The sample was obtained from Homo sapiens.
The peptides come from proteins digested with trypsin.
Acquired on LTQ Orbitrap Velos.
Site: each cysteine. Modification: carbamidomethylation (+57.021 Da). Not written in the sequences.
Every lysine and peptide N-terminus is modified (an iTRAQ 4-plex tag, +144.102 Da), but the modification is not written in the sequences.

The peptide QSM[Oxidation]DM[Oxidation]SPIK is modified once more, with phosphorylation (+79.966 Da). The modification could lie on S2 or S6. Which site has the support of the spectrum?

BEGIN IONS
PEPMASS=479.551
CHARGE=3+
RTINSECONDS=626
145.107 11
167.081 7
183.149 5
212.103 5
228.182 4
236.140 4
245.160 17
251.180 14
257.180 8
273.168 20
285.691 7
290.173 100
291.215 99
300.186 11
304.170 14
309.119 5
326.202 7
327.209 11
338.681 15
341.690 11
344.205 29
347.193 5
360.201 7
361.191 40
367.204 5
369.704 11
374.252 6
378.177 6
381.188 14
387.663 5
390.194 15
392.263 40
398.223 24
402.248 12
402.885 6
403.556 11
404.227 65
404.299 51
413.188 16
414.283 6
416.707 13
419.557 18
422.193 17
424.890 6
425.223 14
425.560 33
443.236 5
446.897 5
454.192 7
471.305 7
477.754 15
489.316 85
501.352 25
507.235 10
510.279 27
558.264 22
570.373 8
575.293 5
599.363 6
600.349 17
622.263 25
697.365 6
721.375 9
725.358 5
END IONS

The modified site is S6, giving QSM[Oxidation]DM[Oxidation]S[Phospho]PIK. When tested against b2 at 360.201, b3 at 507.235 and b4 at 622.263, the placement at S6 holds and the placement at S2 does not.

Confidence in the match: near certain, 99%
Fragment assignments:
mz,ion
291.215,y1
404.299,y2
622.263,b4
501.352,y3
558.264,b4-CH4SO
273.168,b1
251.180,y3++
507.235,b3
570.373,y4-H3PO4
360.201,b2
285.691,y4-H3PO4++
443.236,b3-CH4SO
446.897,prec-H3PO4+++